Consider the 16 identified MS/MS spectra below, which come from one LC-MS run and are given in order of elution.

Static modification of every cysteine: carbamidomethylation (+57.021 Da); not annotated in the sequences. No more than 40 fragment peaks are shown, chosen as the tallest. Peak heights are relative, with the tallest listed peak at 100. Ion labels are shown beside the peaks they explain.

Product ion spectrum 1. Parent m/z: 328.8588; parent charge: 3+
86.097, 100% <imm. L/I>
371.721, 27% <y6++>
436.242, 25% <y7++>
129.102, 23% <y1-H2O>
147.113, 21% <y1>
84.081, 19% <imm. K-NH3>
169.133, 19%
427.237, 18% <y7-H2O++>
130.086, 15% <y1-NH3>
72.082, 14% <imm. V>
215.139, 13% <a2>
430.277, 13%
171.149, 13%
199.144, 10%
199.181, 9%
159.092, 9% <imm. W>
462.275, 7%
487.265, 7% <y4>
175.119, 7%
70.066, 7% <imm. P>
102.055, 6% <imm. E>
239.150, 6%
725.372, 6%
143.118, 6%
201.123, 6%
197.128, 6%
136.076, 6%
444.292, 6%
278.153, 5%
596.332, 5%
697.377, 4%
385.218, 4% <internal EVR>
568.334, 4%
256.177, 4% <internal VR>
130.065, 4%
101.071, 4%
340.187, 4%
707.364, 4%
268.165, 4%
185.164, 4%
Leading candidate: LEVRPGWK [99%]
Mods: none
Precursor mass error: -0.7 ppm
Residues whose order the peaks leave open: V3-R4, P5-W7

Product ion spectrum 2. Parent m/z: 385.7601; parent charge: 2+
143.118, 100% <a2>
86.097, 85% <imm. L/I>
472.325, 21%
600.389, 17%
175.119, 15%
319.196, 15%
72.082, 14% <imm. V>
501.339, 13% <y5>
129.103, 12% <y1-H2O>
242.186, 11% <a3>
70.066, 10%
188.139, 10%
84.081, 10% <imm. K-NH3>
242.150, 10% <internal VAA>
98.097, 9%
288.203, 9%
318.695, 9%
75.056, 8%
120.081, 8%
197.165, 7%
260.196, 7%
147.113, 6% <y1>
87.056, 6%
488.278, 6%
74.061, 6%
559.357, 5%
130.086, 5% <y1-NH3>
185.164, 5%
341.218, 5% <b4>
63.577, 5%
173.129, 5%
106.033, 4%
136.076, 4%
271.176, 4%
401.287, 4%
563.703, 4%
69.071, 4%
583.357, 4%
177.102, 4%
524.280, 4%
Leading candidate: AVVAALVK [85%]
Mods: none
Precursor mass error: -0.7 ppm
Residues whose order the peaks leave open: A1-V3, A5-V7

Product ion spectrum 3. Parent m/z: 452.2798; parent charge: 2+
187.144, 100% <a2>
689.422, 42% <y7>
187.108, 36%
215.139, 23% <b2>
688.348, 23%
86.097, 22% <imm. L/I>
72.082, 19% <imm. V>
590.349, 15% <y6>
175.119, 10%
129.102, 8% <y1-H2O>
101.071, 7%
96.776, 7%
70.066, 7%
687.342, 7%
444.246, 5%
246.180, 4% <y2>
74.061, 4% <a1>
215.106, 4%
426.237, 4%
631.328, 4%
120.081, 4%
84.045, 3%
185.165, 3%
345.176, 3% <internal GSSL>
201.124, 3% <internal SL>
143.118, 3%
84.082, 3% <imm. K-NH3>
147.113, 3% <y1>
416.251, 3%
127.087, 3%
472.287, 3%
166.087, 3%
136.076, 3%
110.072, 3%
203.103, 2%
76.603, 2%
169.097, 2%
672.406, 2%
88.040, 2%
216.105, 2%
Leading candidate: TIVGSSLVK [95%]
Mods: none
Precursor mass error: +1.5 ppm
Residues whose order the peaks leave open: T1-I2, G4-L7

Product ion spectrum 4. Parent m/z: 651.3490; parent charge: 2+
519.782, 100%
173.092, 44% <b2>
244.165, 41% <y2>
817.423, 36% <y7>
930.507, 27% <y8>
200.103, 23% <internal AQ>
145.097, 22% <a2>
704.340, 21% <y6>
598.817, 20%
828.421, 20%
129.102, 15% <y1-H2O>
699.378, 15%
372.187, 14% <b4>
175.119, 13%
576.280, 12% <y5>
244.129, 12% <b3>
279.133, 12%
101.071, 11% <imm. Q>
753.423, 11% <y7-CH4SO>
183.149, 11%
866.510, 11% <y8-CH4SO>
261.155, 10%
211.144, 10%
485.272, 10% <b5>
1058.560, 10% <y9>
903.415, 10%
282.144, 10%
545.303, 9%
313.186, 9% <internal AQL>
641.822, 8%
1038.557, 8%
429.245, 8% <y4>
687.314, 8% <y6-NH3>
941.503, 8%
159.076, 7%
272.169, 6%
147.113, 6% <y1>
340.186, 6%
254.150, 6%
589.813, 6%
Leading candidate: TAAQLLQM(ox)GQPK [99%]
Mods: oxidation on M8
Precursor mass error: +1.9 ppm
Residues whose order the peaks leave open: T1-A2, G9-Q10

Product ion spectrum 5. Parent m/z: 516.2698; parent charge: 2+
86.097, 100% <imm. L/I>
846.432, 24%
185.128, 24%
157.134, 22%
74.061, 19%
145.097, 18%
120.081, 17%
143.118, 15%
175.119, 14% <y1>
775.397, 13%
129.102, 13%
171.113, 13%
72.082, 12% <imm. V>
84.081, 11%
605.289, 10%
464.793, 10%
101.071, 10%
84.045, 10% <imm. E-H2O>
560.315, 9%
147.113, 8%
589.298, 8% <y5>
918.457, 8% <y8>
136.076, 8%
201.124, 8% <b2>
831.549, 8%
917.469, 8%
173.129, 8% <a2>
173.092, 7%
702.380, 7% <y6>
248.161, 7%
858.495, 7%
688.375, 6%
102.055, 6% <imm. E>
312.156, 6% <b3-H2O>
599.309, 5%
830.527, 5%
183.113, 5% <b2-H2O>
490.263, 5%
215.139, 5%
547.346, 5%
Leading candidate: LSELEDVAR [99%]
Mods: none
Precursor mass error: -4.3 ppm
Residues whose order the peaks leave open: E5-A8

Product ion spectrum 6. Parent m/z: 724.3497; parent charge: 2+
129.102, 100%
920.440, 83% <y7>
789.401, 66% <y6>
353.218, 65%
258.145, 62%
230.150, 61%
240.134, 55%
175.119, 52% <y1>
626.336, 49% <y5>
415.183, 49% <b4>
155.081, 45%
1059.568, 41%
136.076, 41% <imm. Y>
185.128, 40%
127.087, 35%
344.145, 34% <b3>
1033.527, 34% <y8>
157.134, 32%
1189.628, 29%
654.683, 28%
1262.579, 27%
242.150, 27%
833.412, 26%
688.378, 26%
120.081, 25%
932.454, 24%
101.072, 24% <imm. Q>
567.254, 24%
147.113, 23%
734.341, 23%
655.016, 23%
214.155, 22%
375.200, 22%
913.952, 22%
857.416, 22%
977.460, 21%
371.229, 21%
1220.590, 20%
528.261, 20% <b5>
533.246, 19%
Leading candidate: LDDALMYSHQVR [90%]
Mods: none
Precursor mass error: -5.3 ppm
Residues whose order the peaks leave open: L1-D3, S8-V11

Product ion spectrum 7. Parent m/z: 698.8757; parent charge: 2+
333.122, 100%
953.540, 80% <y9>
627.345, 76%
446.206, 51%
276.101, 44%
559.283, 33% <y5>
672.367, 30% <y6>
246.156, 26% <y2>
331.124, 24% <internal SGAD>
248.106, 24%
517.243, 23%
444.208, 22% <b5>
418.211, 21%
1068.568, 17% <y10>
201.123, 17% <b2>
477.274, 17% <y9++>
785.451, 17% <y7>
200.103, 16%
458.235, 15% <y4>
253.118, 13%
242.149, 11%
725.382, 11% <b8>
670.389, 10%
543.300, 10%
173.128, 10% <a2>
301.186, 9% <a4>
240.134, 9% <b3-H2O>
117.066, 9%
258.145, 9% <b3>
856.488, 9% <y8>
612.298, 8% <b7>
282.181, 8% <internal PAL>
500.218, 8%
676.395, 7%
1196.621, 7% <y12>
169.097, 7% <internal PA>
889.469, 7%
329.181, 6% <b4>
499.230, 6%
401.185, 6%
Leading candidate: ISGADPALITPDAR [99%]
Mods: none
Precursor mass error: +0.8 ppm
Residues whose order the peaks leave open: I1-S2, P11-D12, A13-R14

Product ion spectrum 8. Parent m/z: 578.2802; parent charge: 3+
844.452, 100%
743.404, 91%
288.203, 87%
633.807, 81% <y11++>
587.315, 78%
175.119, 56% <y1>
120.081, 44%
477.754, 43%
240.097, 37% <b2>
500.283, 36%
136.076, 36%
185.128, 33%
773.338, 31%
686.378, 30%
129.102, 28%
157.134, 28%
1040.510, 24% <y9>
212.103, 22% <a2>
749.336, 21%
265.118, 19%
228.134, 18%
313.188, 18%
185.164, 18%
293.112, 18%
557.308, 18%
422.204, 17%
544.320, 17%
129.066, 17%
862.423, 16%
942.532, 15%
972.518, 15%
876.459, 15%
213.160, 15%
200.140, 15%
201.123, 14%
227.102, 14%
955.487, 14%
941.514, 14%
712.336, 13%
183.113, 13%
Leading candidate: (pyro)-QQLNPESEEAQALHR [90%]
Mods: cyclisation to pyroglutamate on the N-terminus
Precursor mass error: +0.7 ppm
Residues whose order the peaks leave open: Q1-Q2, L3-N4, P5-E6, S7-H14

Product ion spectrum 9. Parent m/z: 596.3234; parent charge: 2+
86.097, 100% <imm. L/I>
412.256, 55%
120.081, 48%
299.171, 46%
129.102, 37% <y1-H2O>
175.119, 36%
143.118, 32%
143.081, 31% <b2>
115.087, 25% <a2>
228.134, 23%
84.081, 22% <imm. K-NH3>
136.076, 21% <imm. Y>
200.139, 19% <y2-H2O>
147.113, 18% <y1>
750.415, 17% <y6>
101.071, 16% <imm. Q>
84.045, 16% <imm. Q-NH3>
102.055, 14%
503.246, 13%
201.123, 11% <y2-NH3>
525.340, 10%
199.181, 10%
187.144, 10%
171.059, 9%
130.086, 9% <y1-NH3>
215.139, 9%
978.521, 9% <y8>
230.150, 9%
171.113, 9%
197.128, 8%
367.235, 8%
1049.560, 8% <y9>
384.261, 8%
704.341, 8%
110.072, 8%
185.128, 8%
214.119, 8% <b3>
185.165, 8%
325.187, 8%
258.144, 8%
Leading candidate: AAADLYQQLAK [90%]
Mods: none
Precursor mass error: +2.3 ppm
Residues whose order the peaks leave open: D4-L5, Y6-A10

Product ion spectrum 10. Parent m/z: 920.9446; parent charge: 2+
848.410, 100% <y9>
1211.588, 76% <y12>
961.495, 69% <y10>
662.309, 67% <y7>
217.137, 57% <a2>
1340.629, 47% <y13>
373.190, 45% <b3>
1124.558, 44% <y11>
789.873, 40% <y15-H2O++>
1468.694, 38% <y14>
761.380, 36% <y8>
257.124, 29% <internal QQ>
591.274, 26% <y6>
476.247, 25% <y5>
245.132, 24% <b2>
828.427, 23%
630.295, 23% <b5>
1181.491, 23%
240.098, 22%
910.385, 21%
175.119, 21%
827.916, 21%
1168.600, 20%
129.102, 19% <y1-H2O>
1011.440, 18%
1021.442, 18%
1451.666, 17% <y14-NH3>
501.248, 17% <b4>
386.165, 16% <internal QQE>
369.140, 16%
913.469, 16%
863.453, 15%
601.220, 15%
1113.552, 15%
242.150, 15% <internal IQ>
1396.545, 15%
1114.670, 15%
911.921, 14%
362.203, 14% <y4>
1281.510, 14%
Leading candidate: MIQQESYLSVADNSGAK [99%]
Mods: none
Precursor mass error: +4.0 ppm
Residues whose order the peaks leave open: M1-I2, S14-K17

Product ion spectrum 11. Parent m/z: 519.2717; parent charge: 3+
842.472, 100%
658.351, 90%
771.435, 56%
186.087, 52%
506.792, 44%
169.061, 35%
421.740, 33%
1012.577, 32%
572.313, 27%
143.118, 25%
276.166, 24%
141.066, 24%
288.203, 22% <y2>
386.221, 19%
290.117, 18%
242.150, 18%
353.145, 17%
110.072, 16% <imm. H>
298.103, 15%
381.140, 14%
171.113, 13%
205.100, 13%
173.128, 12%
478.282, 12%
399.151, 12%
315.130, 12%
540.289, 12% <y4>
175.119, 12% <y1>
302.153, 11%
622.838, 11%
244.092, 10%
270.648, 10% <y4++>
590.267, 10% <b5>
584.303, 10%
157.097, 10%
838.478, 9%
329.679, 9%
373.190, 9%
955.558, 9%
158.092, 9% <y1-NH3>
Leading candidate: (pyro)-QVHNQLEALHDLR [90%]
Mods: cyclisation to pyroglutamate on the N-terminus
Precursor mass error: +1.9 ppm
Residues whose order the peaks leave open: Q1-Q5, L6-L9, H10-D11

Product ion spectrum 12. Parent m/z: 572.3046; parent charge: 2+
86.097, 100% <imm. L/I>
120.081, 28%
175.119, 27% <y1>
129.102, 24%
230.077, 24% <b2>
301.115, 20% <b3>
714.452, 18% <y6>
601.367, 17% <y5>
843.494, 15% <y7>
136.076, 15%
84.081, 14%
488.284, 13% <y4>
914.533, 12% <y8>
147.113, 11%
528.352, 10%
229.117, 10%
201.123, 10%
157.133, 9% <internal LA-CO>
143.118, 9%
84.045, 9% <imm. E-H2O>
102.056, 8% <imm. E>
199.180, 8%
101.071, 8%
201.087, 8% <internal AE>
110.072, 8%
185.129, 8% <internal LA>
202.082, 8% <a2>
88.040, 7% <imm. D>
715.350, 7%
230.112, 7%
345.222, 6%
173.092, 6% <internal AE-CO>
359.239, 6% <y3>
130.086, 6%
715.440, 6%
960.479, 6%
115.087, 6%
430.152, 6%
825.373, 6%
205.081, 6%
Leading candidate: NDAELIELAR [99%]
Mods: none
Precursor mass error: +1.3 ppm
Residues whose order the peaks leave open: N1-D2, L8-A9

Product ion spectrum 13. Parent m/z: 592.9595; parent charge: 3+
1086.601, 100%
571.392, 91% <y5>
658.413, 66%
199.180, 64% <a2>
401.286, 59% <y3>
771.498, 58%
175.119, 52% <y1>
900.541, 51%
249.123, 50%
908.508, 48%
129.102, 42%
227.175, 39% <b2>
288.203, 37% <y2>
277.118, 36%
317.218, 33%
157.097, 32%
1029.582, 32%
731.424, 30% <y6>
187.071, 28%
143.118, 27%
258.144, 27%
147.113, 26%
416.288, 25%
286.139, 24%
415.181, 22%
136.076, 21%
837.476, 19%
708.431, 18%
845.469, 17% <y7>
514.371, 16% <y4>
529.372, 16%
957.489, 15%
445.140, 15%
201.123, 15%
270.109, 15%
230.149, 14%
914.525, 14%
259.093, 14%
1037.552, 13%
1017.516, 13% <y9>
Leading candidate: LLEEGM(ox)AGDNCGLLLR [99%]
Mods: oxidation on M6
Precursor mass error: +1.2 ppm
Residues whose order the peaks leave open: E3-A7, G8-D9
Apparently also in the isolation window: VGEEIEIVGIK, 2+, precursor 593.34. Ions: y1 147.113, b2 157.097, b3 286.139, y3 317.218, b4 415.181, y4 416.288, y5 529.372, y6 658.413, y7 771.498, y8 900.541, y9 1029.582, y10 1086.601

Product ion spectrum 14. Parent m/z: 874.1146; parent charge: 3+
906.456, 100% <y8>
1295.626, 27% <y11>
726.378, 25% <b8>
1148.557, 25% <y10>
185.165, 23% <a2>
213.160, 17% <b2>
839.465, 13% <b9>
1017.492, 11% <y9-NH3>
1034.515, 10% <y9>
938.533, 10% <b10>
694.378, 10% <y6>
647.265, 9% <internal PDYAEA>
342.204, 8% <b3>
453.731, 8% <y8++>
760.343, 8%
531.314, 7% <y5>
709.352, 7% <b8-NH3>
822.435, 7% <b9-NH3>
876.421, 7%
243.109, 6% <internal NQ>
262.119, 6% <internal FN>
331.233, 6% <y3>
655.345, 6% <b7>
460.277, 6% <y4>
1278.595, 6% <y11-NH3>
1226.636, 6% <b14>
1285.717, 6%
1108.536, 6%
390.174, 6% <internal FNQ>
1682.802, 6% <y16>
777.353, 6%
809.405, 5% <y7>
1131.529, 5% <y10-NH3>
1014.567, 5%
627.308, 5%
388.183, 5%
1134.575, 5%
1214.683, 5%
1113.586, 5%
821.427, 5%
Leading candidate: VIEAGANAIVSGSGVFNQPDYAEAIK [99%]
Mods: none
Precursor mass error: +1.5 ppm
Residues whose order the peaks leave open: V1-I2, A4-N7, S11-G14, A24-K26

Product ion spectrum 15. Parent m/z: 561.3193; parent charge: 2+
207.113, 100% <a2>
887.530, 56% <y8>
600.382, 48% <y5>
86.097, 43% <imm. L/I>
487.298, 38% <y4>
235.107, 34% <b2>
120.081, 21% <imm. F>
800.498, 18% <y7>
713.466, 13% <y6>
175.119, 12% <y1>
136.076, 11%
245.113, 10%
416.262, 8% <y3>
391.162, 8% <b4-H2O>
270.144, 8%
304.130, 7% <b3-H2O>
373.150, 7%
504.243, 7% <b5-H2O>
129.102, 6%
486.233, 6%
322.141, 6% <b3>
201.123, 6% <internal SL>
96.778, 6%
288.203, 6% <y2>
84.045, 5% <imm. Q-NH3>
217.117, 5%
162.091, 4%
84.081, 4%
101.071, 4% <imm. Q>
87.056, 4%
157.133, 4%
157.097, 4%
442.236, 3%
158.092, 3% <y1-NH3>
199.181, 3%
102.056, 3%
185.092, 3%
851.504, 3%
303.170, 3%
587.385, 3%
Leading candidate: SFSSLIAQLR [99%]
Mods: none
Precursor mass error: -0.0 ppm
Residues whose order the peaks leave open: S1-F2

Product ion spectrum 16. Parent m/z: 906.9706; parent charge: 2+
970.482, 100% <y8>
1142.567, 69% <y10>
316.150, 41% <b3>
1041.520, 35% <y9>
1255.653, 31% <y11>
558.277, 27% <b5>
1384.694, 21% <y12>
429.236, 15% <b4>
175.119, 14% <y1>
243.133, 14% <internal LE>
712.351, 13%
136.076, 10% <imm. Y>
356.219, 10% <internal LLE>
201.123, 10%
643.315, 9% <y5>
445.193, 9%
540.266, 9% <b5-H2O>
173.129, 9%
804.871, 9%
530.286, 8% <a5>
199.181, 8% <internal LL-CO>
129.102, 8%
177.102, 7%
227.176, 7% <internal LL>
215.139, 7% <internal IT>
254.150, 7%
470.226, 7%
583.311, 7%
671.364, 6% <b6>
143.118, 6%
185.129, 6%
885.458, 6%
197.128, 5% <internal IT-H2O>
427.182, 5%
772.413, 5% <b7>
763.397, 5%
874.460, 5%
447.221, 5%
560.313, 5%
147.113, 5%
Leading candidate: SDLLEITAPMVGTFYR [90%]
Mods: none
Precursor mass error: +7.6 ppm
Residues whose order the peaks leave open: S1-L3, P9-V11, G12-Y15

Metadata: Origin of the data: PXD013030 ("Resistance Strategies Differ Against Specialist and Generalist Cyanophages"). Recorded for this sample: organism: Synechococcus; treatment: cyanophage infection. Enzyme: trypsin. For these measurements the instrument was Q Exactive and fragmentation was done by HCD.